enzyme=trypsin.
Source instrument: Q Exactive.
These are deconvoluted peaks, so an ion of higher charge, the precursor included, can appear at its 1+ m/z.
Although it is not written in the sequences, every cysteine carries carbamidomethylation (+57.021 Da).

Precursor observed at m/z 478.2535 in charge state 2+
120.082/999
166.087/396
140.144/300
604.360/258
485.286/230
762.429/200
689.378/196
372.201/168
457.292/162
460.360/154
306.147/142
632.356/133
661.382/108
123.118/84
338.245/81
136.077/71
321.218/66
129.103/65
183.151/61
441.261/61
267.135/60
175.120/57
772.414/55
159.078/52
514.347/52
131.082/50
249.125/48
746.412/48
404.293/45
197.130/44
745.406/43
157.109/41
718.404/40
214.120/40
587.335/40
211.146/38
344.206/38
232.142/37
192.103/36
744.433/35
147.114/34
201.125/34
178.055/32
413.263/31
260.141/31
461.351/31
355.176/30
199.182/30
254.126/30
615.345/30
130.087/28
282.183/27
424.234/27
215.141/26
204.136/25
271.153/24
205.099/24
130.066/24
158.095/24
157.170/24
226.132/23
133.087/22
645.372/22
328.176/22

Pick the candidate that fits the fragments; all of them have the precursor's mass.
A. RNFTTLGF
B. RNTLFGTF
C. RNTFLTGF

It is B, RNTLFGTF. The b and y ions that match come to 3 for A, 7 for B and 5 for C.

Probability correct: 99%
Fragment assignments: 166.087 -> y1, 267.135 -> y2, 271.153 -> b2, 372.201 -> b3, 485.286 -> b4, 632.356 -> b5, 689.378 -> b6, 249.125 -> y2-H2O, 306.147 -> y3-H2O, 254.126 -> b2-NH3, 355.176 -> b3-NH3, 772.414 -> b7-H2O, 344.206 -> a3, 457.292 -> a4, 604.360 -> a5, 661.382 -> a6, 131.082 -> int GT-CO, 159.078 -> int GT, 197.130 -> int TL-H2O, 205.099 -> int FG, 215.141 -> int TL, 120.082 -> Imm-F